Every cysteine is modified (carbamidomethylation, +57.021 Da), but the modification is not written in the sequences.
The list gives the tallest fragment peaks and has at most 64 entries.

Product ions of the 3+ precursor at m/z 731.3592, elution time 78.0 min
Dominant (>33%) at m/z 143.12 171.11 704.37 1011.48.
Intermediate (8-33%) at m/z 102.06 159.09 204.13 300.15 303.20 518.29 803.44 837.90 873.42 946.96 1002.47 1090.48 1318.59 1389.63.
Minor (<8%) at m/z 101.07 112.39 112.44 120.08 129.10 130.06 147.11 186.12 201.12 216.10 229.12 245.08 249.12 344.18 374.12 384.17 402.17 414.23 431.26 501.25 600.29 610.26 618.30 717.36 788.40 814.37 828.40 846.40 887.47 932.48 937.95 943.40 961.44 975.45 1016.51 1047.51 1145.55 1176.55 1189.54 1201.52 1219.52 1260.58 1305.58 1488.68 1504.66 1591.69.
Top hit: AVEFANRVEEDEVWSQVGK
ID confidence: near certain
PTMs: none | Precursor error: +0.6 ppm | Explained intensity: 85% | From protein: Clathrin heavy chain (AXG93_2402s1260, A0A176VTJ1) | Precursor neutral mass: 2191.056 Da
Fragment ions: 147.11 [y1] | 204.13 [y2] | 303.20 [y3] | 431.26 [y4] | 518.29 [y5] | 704.37 [y6] | 803.44 [y7] | 932.48 [y8] | 1047.51 [y9] | 1176.55 [y10] | 1305.58 [y11] | 873.42 [y15^2+] | 946.96 [y16^2+] | 1011.48 [y17^2+] | 171.11 [b2] | 300.15 [b3] | 788.40 [b7] | 887.47 [b8] | 1016.51 [b9] | 1145.55 [b10] | 1260.58 [b11] | 1389.63 [b12] | 129.10 [y1-18] | 186.12 [y2-18] | 414.23 [y4-17] | 344.18 [y6-17^2+] | 937.95 [y16-18^2+] | 1002.47 [y17-18^2+] | 143.12 [a2] | 201.12 [internal VE-28] | 216.10 [internal SQ] | 229.12 [internal VE] | 245.08 [internal ED] | 374.12 [internal EED] | 384.17 [internal WSQ-18] | 402.17 [internal WSQ] | 501.25 [internal VWSQ] | 101.07 [immonium Q] | 102.06 [immonium E] | 120.08 [immonium F] | 159.09 [immonium W]

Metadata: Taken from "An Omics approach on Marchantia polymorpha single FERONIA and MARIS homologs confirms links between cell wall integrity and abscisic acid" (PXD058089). Sample organism: Marchantia polymorpha. Conditions of this sample: run type: fraction series; material: thallus with rhizoids; pooled conditions: Tak-1, Tak-2, Mpfer-1, Mpmri-1; extract: strong cation exchange fractionation; fraction: SCX fraction 8. The proteins underwent trypsin digestion. Instrument used: Q Exactive Plus. Fragmentation used: HCD.